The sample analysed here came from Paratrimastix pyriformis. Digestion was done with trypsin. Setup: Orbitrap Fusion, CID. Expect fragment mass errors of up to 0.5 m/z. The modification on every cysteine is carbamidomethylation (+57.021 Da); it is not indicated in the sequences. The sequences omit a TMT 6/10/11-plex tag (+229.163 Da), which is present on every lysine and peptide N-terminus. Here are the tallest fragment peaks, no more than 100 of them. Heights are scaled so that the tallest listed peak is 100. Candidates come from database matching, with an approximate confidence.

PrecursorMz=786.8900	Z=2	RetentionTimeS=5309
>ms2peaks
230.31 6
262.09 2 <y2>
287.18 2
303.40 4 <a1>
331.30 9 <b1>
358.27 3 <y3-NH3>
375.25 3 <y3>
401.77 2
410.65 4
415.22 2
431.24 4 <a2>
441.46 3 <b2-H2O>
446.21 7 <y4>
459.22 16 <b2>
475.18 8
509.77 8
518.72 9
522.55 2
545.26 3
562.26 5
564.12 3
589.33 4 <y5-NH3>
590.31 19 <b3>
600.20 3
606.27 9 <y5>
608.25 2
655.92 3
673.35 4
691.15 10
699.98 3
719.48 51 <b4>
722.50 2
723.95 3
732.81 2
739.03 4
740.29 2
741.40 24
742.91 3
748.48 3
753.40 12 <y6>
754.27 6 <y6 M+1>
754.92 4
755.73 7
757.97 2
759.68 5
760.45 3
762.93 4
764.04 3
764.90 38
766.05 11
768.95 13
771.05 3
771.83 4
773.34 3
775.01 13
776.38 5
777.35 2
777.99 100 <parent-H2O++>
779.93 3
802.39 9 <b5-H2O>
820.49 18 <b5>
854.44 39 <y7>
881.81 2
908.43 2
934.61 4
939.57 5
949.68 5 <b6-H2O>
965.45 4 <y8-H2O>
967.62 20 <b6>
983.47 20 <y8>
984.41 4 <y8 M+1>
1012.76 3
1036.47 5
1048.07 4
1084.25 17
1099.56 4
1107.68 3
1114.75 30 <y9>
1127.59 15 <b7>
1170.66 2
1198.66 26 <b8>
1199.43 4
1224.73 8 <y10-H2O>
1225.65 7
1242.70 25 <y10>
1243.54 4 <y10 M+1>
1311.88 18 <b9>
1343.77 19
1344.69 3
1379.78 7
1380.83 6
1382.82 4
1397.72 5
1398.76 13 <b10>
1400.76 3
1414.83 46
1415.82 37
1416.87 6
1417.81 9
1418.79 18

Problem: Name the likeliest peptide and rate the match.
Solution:
1. TQMETFCALSR (near certain)

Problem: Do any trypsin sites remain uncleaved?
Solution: None.

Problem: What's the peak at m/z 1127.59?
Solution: m/z: 1127.59 | Ion: b7 | Description: the first 7 residues (TQMETFC), charge 1+